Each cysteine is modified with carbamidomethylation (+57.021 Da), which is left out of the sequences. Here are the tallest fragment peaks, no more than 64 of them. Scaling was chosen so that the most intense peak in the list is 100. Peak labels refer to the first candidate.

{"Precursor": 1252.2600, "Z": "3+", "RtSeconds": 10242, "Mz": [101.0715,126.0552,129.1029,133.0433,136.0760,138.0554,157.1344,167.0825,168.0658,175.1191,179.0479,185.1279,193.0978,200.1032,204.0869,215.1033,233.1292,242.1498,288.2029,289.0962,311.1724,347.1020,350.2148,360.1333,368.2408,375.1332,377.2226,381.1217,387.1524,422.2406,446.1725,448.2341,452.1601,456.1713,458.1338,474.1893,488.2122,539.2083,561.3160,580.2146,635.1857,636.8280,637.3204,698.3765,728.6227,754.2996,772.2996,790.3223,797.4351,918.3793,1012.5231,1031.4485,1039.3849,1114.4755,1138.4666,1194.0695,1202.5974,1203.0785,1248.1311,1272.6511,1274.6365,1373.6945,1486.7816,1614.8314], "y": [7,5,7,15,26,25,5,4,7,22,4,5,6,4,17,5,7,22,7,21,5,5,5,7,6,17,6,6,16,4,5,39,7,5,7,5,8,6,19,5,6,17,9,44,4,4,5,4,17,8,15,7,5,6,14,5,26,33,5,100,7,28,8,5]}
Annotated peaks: 101.07 = imm(Q) | 133.04 = imm(C(cam)) | 136.08 = imm(Y) | 157.13 = a2 | 175.12 = y1 | 185.13 = b2 | 200.10 = int QA | 215.10 = int DV | 242.15 = b3 | 288.20 = y2 | 289.10 = int CQ | 347.10 = int ACD | 360.13 = int CQA | 375.13 = int CDV | 381.12 = int GYC | 387.15 = int PSSD | 446.17 = int ACDV | 448.23 = y3 | 452.16 = int YCQ | 561.32 = y4 | 636.83 = y10(2+) | 698.38 = y5 | 797.44 = y6 | 1012.52 = y8 | 1039.38 = b9 | 1138.47 = b10 | 1194.07 = y21-NH3(2+) | 1272.65 = y10 | 1373.69 = y11 | 1486.78 = y12 | 1614.83 = y13
Interpretation: LAGYCQACDVLVPSSDSTSQQLTPYSQVHICLR selected as M+1
Estimated probability: 80%
Other candidates: LAGYCQACDVLVPSSDSTSQ(+0.98)QLTPYSQVHICLR - 5%
Source protein: Integrator complex subunit 8 (INTS8, Q75QN2) | Taxon: Homo sapiens

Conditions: The analysed material came from Homo sapiens. Conditions of this sample: material: peripheral blood mononuclear cells; treatment: inflammatory stimulation plus dexamethasone; extract: nuclear proteins; method: Q Exactive LC-MS/MS. The peptides come from proteins digested with trypsin. How were the ions fragmented? By HCD.